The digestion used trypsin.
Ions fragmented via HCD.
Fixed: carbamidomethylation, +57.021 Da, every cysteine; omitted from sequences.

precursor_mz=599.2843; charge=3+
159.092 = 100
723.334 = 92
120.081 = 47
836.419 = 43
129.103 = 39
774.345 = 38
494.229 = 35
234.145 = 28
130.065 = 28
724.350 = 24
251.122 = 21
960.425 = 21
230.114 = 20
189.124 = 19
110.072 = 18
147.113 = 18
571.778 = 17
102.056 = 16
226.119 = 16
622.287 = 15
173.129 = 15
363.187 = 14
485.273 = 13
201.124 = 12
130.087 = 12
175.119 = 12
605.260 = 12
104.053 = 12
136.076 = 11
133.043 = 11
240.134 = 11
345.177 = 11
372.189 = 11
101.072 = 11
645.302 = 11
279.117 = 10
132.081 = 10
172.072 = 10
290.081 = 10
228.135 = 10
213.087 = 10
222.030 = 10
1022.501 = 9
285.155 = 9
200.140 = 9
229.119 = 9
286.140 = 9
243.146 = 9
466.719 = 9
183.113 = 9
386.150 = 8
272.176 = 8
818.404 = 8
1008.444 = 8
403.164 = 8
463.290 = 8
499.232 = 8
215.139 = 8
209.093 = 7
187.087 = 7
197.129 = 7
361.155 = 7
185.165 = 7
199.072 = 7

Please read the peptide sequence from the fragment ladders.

The precursor ion (m/z 599.2843, charge 3+) has a neutral mass of 1794.831 Da.

The y series goes from the C-terminus, and its starting value is water plus a proton (19.018):
y1 147.113: +128.095 = K
y2 234.145: +87.032 = S
y3 363.187: +129.042 = E
y4 494.229: +131.042 = M
y5 622.287: +128.058 = Q
y6 723.334: +101.047 = T
y7 836.419: +113.085 = L/I
y8 1022.501: +186.082 = W
Last y -> MH+ (whole peptide): 773.34 = residues not identified by this step

In the b series, reading runs from the N-terminus and begins at a proton (1.007):
b2 243.146: +242.139 = a mass that would fit E + L/I, or K + N
b3 372.189: +129.043 = E
b4 485.273: +113.084 = L/I
b5 645.302: +160.029 = C(+57.02)
b6 774.345: +129.043 = E
b7 960.425: +186.080 = W

So far the sequence reads <gap 242.139>ELCEWLTQMESK, with masses in place of the unread parts. I and L are not distinguished.

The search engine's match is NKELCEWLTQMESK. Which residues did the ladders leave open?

- NK: calculated 242.138, observed 242.139
Total: 1794.828 Da calculated, 1794.831 Da from the precursor.

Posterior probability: 99%
Peak identities:
ion	m/z
Imm-Q	101.072
Imm-E	102.056
Imm-M	104.053
y1-H2O	129.103
y1-NH3	130.087
Imm-C(cam)	133.043
y1	147.113
Imm-W	159.092
internal-LT-H2O	197.129
internal-LT	215.139
b2-NH3	226.119
internal-TQ	230.114
y2	234.145
b2	243.146
internal-CE	290.081
y3-H2O	345.177
internal-TQM	361.155
y3	363.187
b3	372.189
internal-ELC	403.164
b4	485.273
y4	494.229
y5-NH3	605.260
y5	622.287
b5	645.302
y6	723.334
b6	774.345
y7-H2O	818.404
y7	836.419
b7	960.425
y8	1022.501